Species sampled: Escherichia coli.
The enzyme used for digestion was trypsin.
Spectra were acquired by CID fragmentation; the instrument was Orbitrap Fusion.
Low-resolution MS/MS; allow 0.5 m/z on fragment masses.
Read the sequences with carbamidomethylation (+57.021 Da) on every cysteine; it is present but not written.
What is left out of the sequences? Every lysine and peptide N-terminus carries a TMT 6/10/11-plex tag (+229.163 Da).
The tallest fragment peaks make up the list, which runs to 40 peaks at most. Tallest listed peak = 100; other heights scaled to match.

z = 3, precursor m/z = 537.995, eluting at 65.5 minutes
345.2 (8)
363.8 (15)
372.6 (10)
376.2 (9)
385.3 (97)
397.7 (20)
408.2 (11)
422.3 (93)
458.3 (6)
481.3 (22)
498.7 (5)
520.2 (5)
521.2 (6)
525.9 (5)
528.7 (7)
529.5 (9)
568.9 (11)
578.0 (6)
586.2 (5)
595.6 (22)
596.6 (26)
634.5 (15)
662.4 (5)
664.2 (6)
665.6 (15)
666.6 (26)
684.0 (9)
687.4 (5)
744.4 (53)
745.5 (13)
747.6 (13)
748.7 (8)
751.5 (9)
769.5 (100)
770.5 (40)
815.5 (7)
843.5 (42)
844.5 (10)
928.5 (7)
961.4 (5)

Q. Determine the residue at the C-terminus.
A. Arginine, symbol R.

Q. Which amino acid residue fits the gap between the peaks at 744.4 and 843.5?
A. The gap is 99.1, which matches valine (V), residue mass 99.1.

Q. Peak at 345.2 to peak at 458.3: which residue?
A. Delta = 113.1; match: leucine or isoleucine (L/I) (residue mass 113.1).

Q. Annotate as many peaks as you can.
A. {"y3 +VAR": 345.2, "y4 +L": 458.3, "y7 +PTL": 769.5, "y7^2": 385.3, "b4": 586.2, "b5 +T": 687.4, "b6 +G": 744.4, "b7 +V": 843.5, "b7^2": 422.3, "b9^2 +PT": 521.2, "b10^2 +L": 578.0, "b11^2 +L": 634.5, "b12^2 +V": 684.0, "y7-H2O": 751.5, "b10-H2O^2": 568.9, "b6+i": 745.5, "y7+i": 770.5, "b7+i": 844.5}

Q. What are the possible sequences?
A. AADVTGVPTLLVAR 0.99

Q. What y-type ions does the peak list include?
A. y3, y4 and y7.

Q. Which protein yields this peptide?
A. Isocitrate lyase (aceA, P0A9G6), residues 219 to 232.

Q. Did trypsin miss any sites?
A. No missed sites.